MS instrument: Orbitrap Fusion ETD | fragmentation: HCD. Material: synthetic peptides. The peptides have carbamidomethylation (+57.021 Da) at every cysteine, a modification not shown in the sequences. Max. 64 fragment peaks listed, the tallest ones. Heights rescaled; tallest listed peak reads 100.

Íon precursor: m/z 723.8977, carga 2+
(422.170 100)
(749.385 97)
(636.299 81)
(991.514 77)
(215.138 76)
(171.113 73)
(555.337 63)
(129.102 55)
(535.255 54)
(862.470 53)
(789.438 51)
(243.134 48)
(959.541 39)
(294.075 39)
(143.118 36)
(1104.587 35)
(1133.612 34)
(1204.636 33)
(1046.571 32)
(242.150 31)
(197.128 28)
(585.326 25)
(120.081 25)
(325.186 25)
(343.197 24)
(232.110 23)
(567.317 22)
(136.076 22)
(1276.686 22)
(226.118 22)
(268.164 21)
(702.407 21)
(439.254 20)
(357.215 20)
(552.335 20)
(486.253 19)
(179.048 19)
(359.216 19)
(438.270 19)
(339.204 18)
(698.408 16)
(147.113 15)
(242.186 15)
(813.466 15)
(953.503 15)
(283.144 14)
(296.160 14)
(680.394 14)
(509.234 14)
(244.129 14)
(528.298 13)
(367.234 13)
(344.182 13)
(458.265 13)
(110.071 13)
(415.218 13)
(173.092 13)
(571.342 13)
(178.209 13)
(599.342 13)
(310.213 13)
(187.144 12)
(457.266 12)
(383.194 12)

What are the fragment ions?
y1 +C at 179.048, y2 +D at 294.075, y3 +K at 422.170, y4 +L at 535.255, y5 +T at 636.299, y6 +L at 749.385, y7 +I at 862.470, y8 +E at 991.514, y9 +L at 1104.587, y11 +AT at 1276.686, b2 +VA at 171.113, b3 +A at 242.150, b4 +T at 343.197, b6 +LE at 585.326, b7 +I at 698.408, b4-H2O at 325.186, b5-H2O at 438.270, b6-H2O at 567.317, b7-H2O at 680.394, a2 at 143.118, int. AT at 173.092, int. TL-CO at 187.144, int. TL-H2O at 197.128, int. TL at 215.138, int. LK at 242.186, int. LE at 243.134, int. KD at 244.129, int. TLE at 344.182, int. LKD at 357.215, int. ATLE at 415.218, int. TLEI at 457.266, int. TLKD at 458.265

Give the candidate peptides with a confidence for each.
{"VAATLEILTLKDC": "high, 99%"}

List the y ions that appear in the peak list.
y1, y2, y3, y4, y5, y6, y7, y8, y9 and y11.

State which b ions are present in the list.
b2, b3, b4, b6 and b7.